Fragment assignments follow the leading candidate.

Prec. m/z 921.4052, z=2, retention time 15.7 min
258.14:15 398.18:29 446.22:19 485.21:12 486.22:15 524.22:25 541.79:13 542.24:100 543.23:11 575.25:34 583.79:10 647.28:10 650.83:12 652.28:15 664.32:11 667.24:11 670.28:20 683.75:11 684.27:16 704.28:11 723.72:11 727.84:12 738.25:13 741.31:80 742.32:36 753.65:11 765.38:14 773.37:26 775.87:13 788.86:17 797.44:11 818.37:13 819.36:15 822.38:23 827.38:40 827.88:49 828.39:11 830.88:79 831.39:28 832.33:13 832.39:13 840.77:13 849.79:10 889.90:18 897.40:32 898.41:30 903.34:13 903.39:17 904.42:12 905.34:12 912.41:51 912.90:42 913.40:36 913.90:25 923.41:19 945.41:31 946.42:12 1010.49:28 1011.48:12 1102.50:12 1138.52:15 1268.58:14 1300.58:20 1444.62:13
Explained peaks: 398.18 -> y_3, 485.21 -> y_4, 542.24 -> y_5, 670.28 -> y_6, 741.31 -> y_7, 897.40 -> y_8, 1010.49 -> y_9, 1138.52 -> y_10, 827.38 -> y_14²⁺, 446.22 -> b_4, 575.25 -> b_5, 704.28 -> b_6, 832.33 -> b_7, 945.41 -> b_8, 1300.58 -> b_11, 650.83 -> b_11²⁺, 1444.62 -> b_13, 773.37 -> b_14²⁺, 830.88 -> b_15²⁺, 524.22 -> y_5-H2O, 652.28 -> y_6-H2O, 912.41 -> prec-H2O²⁺, 543.23 -> y_5+i, 742.32 -> y_7+i, 946.42 -> b_8+i, 1011.48 -> y_9+i
Top candidate: STQEEEQLRAQGSTDY
Probability: 99%
Modified residues: none | Chemical formula: C74H116N22O33 | Calculated mass: 1840.8075 Da | Precursor mass error: -6.3 ppm | Backbone bonds with an ion: 13 of 15 | Protein match: Phytanoyl-CoA dioxygenase domain-containing protein 1 (PHYHD1, Q5SRE7) | Residues: 54-69 | Neutral mass: 1840.796 Da

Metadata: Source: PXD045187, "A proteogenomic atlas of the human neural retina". Organism: Homo sapiens. Retina homogenised, reduced/alkylated, in-solution digestion with trypsin, chymotrypsin or LysC+AspN; Evosep One C18 (30 samples/day), timsTOF Pro 2, positive mode dda-PASEF. Recorded for this sample: material: neural retina; clinical group: healthy (no visual impairment). The sample was digested using chymotrypsin. The measurements were made on timsTOF Pro 2. MS2 resolution: low (0.5 m/z tolerance).